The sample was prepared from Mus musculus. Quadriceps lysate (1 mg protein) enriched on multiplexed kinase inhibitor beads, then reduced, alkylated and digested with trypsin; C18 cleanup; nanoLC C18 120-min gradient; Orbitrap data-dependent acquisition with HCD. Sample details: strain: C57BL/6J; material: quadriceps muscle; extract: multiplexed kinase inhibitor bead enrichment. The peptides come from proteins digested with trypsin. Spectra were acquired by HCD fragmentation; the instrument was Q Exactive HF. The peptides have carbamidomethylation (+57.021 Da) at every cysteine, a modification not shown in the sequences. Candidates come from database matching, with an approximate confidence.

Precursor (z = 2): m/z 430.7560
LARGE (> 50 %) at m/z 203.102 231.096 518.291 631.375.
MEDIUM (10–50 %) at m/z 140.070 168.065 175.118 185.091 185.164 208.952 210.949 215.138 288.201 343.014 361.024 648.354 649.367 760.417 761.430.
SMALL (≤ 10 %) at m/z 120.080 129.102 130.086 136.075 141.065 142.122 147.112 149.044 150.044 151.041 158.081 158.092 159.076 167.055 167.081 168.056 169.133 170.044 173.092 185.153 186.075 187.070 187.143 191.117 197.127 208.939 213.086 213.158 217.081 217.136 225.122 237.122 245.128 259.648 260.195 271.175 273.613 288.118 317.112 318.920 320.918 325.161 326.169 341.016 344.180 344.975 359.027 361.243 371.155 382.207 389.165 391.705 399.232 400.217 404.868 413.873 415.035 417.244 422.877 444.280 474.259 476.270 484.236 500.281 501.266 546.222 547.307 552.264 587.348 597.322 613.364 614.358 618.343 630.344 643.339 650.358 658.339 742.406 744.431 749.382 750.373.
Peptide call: VLTADTLK
Assignment confidence: highly likely
PTMs: none
Molecular formula: C38H69N9O13
Mass error: -4.7 ppm
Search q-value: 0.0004
Observed mass: 859.497 Da
Annotation: y1-H2O+ 129.102; y1-NH3+ 130.086; y1+ 147.112; a2+ 185.164; b2+ 213.158; y2+ 260.195; y3+ 361.243; y4+ 476.270; y5+ 547.307; y6-H2O+ 630.344; y6+ 648.354; y7+ 761.430